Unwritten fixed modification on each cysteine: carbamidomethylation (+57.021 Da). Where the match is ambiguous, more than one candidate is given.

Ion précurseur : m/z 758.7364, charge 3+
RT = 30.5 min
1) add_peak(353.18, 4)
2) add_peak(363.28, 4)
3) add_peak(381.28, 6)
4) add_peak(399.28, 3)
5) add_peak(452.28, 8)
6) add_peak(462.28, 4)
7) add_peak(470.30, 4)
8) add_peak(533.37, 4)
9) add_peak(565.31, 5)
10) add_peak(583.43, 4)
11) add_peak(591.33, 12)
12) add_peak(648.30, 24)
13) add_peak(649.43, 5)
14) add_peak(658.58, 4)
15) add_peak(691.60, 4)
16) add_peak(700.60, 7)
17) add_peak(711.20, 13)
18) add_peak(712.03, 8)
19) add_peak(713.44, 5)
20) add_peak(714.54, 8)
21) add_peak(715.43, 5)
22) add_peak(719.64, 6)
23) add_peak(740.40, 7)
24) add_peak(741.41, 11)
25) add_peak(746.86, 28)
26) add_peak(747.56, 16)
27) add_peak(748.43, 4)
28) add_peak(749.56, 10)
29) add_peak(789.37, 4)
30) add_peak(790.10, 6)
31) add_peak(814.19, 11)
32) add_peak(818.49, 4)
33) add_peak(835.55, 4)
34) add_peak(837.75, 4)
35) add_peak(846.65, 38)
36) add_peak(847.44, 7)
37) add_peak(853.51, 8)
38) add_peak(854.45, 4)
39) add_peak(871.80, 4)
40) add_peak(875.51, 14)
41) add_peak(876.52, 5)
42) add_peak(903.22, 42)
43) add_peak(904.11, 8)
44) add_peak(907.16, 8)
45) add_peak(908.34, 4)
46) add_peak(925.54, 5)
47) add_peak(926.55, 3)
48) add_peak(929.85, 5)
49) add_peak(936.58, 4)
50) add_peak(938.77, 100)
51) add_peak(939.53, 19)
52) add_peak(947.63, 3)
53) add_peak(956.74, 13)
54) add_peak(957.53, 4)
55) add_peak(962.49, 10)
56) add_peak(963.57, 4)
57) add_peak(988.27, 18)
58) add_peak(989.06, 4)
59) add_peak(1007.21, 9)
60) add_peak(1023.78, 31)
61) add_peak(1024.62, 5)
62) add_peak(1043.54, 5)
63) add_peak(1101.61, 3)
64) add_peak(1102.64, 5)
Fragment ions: y3 +TSR = 363.28 | y4 +V = 462.28 | y5 +A = 533.37 | y6 +D = 648.30 | y7 +V = 747.56 | y8 +A = 818.49 | y9 +G = 875.51 | y10 +S = 962.49 | y14²⁺ = 711.20 | y16²⁺ +NR = 846.65 | y17²⁺ +I = 903.22 | y18²⁺ +A = 938.77 | y19²⁺ +V = 988.27 | y20²⁺ +A = 1023.78 | b4 = 399.28 | b5 +A = 470.30 | b8 +INR = 853.51 | b16²⁺ = 814.19 | b18²⁺ +DA = 907.16 | b19²⁺ +V = 956.74 | b20²⁺ +T = 1007.21 | b4-H2O = 381.28 | b5-H2O = 452.28 | b6-H2O = 565.31 | y6 M+1 = 649.43 | y7 M+1 = 748.43 | b8 M+1 = 854.45 | y9 M+1 = 876.52 | y10 M+1 = 963.57
Putative IDs:
#1 EVAVAINRPQSFSGAVDAVTSR (firm)
Modified residues: none; Calculated monoisotopic mass: 2273.1764 Da; Precursor mass error: +4.8 ppm; Matched intensity: 65%; Cleavages seen: 15 of 21; Residues whose order the peaks leave open: E1-V2, N7-R8, P9-F12, S21-R22

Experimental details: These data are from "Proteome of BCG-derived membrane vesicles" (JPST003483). The sample is from Mycobacterium tuberculosis variant bovis BCG. Sample details: strain: BCG; material: membrane vesicles; extract: SDS-PAGE in-gel tryptic digest. The proteins underwent trypsin digestion. Analysis was carried out on LTQ Orbitrap Velos Pro. Fragment masses are of low resolution, good to about 0.5 m/z.